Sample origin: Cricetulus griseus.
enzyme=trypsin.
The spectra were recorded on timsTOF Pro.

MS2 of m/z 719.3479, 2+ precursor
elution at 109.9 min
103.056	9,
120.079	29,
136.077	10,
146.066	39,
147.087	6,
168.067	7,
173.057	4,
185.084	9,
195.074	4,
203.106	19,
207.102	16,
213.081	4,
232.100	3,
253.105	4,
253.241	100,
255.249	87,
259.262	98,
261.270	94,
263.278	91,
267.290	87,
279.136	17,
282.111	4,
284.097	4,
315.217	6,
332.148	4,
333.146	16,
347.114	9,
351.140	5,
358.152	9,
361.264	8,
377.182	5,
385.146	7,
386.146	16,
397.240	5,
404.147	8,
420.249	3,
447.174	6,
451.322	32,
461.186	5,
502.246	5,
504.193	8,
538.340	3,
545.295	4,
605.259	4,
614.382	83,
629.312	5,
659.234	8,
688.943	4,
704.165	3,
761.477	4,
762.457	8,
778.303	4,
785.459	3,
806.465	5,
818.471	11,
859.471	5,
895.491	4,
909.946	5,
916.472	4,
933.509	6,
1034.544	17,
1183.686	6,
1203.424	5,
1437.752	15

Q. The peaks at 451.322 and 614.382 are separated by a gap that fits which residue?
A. The gap comes to 163.060. The residue that fits is tyrosine (Y), residue mass 163.063.

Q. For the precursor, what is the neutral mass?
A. In daltons, 1436.681, from (m/z − 1.00728) × 2.

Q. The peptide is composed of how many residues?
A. Residue count: 9.

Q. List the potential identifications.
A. [+42.0106]-MTETDGFYK[+304.2071], firm

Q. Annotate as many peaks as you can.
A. 120.079 -> imm(F) | 136.077 -> imm(Y) | 404.147 -> b(3) | 447.174 -> internal TETD | 451.322 -> y(1) | 614.382 -> y(2) | 659.234 -> b(6)-18 | 818.471 -> y(4) | 916.472 -> y(5)-17 | 1034.544 -> y(6)

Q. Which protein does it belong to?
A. Caspase-6 (H671_1g1853, A0A061ILV3), residues 9 to 17 (shared; other genes: 1).

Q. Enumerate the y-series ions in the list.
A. y1, y2, y4 and y6.

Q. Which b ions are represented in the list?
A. b3.

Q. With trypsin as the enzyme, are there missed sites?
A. None.